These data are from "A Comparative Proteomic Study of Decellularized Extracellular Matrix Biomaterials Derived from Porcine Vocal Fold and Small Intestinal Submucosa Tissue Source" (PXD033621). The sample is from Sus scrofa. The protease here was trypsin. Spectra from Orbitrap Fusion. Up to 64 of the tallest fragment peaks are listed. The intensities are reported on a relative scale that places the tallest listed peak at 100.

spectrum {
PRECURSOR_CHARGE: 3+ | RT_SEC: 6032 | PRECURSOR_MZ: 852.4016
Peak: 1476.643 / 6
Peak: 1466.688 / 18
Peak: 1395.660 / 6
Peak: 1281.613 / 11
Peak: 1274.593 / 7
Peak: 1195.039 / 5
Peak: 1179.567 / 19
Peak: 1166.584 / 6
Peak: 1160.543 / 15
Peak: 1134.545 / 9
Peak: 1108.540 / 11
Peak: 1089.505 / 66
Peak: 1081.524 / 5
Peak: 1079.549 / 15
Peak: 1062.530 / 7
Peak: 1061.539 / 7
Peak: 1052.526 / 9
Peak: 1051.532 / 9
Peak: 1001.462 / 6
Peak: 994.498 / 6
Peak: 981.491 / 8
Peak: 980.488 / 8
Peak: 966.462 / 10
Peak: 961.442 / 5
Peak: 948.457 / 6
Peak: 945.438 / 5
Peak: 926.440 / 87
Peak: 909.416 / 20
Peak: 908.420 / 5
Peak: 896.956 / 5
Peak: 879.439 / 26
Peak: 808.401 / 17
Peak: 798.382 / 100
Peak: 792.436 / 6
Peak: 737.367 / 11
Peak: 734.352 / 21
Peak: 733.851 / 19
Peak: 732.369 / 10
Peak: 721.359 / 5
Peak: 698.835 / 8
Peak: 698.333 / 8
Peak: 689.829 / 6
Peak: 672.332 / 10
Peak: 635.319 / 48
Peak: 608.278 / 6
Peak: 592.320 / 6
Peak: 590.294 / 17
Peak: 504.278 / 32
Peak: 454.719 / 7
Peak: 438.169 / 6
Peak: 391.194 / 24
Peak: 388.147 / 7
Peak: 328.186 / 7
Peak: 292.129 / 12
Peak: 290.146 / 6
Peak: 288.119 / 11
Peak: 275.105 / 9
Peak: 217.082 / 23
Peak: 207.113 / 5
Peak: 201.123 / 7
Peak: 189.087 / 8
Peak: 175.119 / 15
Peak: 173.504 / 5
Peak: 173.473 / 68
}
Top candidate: SEAPPHIFSISDNAYQYMLTDR (very strong)
Modifications: none; Elemental formula: C113H167N29O37S; Bond coverage: 17 of 21; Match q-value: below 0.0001; Precursor neutral mass: 2554.183 Da
Ion assignments:
798.382,y6
926.440,y7
1089.505,y8
635.319,y5
504.278,y4
879.439,b8
391.194,y3
217.082,b2
734.352,b14^2+ isotope
909.416,y7-17
733.851,b14^2+
1466.688,b14
1079.549,b10
175.119,y1
1160.543,y9
292.129,internal YQ
288.119,b3
1281.613,b12
732.369,b7
966.462,b9
1134.545,y19^2+
189.087,a2
698.835,b13^2+ isotope
698.333,b13^2+
1274.593,y10
454.719,y7-18^2+
1061.539,b10-18
388.147,internal SDNA
201.123,internal SI
1476.643,y12
1166.584,b11
948.457,b9-18
290.146,y2
1395.660,b13